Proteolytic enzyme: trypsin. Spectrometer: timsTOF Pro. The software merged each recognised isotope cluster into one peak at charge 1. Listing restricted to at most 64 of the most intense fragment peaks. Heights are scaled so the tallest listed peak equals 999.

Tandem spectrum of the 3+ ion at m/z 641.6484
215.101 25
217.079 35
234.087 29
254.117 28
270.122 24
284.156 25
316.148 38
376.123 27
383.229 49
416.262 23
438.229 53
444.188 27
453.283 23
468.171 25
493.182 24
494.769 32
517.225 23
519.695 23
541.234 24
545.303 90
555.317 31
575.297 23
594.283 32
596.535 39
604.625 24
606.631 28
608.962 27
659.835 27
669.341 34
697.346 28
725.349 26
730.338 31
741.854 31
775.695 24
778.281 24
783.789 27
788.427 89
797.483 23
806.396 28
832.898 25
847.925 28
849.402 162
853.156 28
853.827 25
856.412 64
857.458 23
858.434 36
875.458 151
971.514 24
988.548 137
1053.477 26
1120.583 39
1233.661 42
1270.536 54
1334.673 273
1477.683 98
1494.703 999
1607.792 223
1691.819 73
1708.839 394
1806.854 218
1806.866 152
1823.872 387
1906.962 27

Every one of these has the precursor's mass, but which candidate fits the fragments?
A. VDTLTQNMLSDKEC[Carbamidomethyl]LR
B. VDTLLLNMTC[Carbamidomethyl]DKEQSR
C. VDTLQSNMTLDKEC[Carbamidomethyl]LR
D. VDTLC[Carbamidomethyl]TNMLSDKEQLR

Answer D: VDTLC[Carbamidomethyl]TNMLSDKEQLR.

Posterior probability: 0.99
Peak identities: 416.262 (y3), 545.303 (y4), 788.427 (y6), 875.458 (y7), 438.229 (y7^2), 988.548 (y8), 494.769 (y8^2), 1334.673 (y11), 1494.703 (y12), 1607.792 (y13), 1708.839 (y14), 1823.872 (y15), 215.101 (b2), 316.148 (b3), 857.458 (y7-18), 858.434 (y7-17), 971.514 (y8-17), 1477.683 (y12-17), 1691.819 (y14-17), 1806.854 (y15-17)